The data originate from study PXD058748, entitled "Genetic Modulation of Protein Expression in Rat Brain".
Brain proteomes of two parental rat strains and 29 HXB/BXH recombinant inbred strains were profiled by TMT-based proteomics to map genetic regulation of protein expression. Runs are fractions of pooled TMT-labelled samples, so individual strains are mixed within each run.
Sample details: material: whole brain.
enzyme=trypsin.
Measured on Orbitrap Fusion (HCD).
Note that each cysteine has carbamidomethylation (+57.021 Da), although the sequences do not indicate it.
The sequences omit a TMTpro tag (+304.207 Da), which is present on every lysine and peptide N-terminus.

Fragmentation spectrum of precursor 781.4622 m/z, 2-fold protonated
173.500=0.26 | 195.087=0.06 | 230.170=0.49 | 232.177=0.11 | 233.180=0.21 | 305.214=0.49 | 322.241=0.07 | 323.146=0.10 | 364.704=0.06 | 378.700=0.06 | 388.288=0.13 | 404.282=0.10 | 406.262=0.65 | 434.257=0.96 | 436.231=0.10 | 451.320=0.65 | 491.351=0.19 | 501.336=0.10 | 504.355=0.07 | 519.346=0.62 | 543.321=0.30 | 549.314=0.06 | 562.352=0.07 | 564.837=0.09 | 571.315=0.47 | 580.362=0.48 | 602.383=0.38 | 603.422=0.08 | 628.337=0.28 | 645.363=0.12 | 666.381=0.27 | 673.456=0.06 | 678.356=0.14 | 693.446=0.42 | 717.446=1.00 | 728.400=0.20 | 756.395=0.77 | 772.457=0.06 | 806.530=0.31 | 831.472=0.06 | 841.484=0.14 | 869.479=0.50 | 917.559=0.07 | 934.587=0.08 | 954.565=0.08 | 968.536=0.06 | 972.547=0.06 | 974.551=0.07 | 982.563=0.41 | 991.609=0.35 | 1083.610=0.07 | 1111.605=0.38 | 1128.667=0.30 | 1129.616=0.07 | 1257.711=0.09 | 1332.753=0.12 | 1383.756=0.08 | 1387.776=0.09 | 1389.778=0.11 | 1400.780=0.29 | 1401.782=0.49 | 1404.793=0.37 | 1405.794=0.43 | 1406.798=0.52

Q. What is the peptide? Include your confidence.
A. EHGQLLEK
Assignment confidence: 99%

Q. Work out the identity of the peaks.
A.
195.087 int HG
305.214 cleaved tag
323.146 int HGQ
378.700 b4++
406.262 a1
434.257 b1
436.231 int HGQL
451.320 y1
543.321 a2
562.352 y2-H2O
564.837 y7++
571.315 b2
580.362 y2
628.337 b3
693.446 y3
728.400 a4
756.395 b4
772.457 prec-H2O++
806.530 y4
841.484 a5
869.479 b5
917.559 y5-NH3
934.587 y5
954.565 a6
982.563 b6
991.609 y6
1083.610 a7
1111.605 b7
1128.667 y7

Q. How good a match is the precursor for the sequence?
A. With a calculated m/z of 781.4633, the error comes to -1.4 ppm.

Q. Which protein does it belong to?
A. Exportin-1 (Xpo1, Q80U96), residues 332 to 339.